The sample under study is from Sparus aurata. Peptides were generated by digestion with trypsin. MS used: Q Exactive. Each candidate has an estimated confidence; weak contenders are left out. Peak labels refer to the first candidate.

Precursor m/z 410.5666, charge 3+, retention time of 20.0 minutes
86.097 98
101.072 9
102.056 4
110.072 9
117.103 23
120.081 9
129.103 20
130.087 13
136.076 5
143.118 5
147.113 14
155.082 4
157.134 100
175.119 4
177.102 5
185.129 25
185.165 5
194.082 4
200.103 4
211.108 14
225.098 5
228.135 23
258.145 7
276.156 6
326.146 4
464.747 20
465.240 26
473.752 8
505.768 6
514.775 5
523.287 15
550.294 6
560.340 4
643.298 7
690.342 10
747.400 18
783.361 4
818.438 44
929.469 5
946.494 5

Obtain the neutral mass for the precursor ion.
The neutral mass is 1228.678 Da, from (m/z − 1.00728) × 3.

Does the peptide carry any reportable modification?
The answer is no.

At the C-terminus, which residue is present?
Lysine (K).

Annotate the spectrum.
a2 at 157.134; imm(L/I) at 86.097; y7 at 818.438; y8-NH3^2 at 465.240; b2 at 185.129; int(VQ) at 228.135; y1-H2O at 129.103; y8-H2O^2 at 464.747; y6 at 747.400; y9^2 at 523.287; y1 at 147.113; y1-NH3 at 130.087; imm(Q) at 101.072; y8^2 at 473.752; y2-H2O at 258.145; y2 at 276.156; y8 at 946.494; y9-NH3^2 at 514.775; y8-NH3 at 929.469; imm(E) at 102.056; int(QA) at 200.103

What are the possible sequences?
AIVQASVREEK (confidence 0.99)

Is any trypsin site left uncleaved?
1 found, after R8.

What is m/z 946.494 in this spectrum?
The annotation at m/z 946.494 is y8, which stands for the last 8 residues (QASVREEK), charge 1+.

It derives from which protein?
Aminoacyl tRNA synthetase complex interacting multifunctional protein 1a (AIMP1, A0A671WZG6), residues 59 to 69.

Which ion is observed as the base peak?
That's a2 at m/z 157.134, in other words the first 2 residues (AI), charge 1+, minus CO.